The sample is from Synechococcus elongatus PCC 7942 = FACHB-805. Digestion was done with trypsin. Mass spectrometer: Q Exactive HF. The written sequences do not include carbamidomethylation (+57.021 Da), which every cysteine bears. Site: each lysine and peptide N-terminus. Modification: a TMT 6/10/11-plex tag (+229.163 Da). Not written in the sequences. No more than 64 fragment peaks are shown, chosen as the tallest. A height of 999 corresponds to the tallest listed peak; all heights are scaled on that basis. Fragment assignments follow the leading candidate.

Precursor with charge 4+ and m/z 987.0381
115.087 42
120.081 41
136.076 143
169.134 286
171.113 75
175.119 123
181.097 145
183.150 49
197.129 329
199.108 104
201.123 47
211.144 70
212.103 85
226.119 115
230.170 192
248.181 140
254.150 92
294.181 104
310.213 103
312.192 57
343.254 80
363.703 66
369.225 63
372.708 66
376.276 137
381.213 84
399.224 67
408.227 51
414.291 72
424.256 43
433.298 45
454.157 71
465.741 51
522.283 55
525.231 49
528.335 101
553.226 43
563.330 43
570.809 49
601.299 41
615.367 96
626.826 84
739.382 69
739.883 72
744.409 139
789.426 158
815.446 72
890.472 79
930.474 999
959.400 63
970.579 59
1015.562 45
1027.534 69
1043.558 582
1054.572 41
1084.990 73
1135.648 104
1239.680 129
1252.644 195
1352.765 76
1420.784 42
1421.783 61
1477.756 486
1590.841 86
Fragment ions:
y1 +R	175.119
y4 +QLF	563.330
y6 +PE	789.426
y7 +T	890.472
y8 +H	1027.534
y10 +PQ	1252.644
y10^2	626.826
y12 +PQ	1477.756
y12^2	739.382
y13 +I	1590.841
b1 +L	343.254
b2 +A	414.291
b3 +N	528.335
b4 +S	615.367
b5 +E	744.409
b6 +A	815.446
b7 +D	930.474
b8 +L	1043.558
b10 +PV	1239.680
b11 +L	1352.765
a8	1015.562
internal-PV-CO	169.134
internal-GI	171.113
internal-PT-H2O	181.097
internal-LP-CO	183.150
internal-PV	197.129
internal-PT	199.108
internal-LS	201.123
internal-LP	211.144
internal-PQ	226.119
internal-LPT-H2O	294.181
internal-LPV	310.213
internal-LPT	312.192
internal-PTLS	399.224
immonium F	120.081
immonium Y	136.076
whole tag	230.170
y12^2+i	739.883
Top candidate: LANSEADLPVLPTLSYGIATVIPQPQHTPEQLFR [firm]
Modified residues: only the fixed ones
Theoretical neutral mass: 3944.1250 Da
Precursor error: -0.4 ppm
Explained intensity: 77%
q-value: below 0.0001
Protein: Diguanylate cyclase with GAF sensor (Synpcc7942_1643, Q31MP6)
Organism: Synechococcus elongatus
Neutral mass: 3944.123 Da
Order taken from the database: P9-V10, P12-V21, P23-Q24, P25-Q26, P29-E30, Q31-F33